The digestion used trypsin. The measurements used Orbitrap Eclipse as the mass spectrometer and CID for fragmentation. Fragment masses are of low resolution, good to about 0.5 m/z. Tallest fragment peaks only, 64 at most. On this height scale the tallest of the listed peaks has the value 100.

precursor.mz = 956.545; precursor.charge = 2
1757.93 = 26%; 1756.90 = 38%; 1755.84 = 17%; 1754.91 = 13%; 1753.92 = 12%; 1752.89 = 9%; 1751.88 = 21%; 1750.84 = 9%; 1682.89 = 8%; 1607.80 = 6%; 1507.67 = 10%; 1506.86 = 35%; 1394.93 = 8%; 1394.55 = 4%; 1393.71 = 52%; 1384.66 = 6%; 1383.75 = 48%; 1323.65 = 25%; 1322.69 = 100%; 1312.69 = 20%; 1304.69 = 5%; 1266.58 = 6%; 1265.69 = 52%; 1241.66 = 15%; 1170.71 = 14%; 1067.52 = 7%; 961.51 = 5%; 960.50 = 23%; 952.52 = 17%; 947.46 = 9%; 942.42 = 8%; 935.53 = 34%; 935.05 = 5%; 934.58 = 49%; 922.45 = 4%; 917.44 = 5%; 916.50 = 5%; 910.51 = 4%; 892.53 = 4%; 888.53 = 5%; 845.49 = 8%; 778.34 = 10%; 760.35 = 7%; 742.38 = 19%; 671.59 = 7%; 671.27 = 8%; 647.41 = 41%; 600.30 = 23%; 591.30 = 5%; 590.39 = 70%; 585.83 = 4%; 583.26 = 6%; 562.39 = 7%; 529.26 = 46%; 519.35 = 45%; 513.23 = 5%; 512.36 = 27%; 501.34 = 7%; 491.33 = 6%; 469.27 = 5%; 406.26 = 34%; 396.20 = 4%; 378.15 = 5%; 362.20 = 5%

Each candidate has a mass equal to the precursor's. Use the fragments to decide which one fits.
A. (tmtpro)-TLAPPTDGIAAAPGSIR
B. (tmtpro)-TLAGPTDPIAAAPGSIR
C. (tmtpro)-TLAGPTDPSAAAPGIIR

Final answer: B, (tmtpro)-TLAGPTDPIAAAPGSIR. Matching b and y ions: 14 for A, 20 for B and 12 for C.

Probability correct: 0.99
Identified fragments: 529.26 is y5 | 600.30 is y6 | 671.27 is y7 | 742.38 is y8 | 952.52 is y10 | 1067.52 is y11 | 1265.69 is y13 | 1322.69 is y14 | 1393.71 is y15 | 1506.86 is y16 | 406.26 is b1 | 519.35 is b2 | 590.39 is b3 | 647.41 is b4 | 845.49 is b6 | 960.50 is b7 | 1170.71 is b9 | 1241.66 is b10 | 1312.69 is b11 | 1383.75 is b12 | 583.26 is y6-NH3 | 1304.69 is y14-H2O | 501.34 is b2-H2O | 942.42 is b7-H2O | 1607.80 is b15-NH3 | 378.15 is a1 | 491.33 is a2 | 562.39 is a3 | 947.46 is parent-H2O++ | 591.30 is b3 isotope | 961.51 is b7 isotope | 1266.58 is y13 isotope | 1323.65 is y14 isotope | 1384.66 is b12 isotope | 1394.55 is y15 isotope | 1507.67 is y16 isotope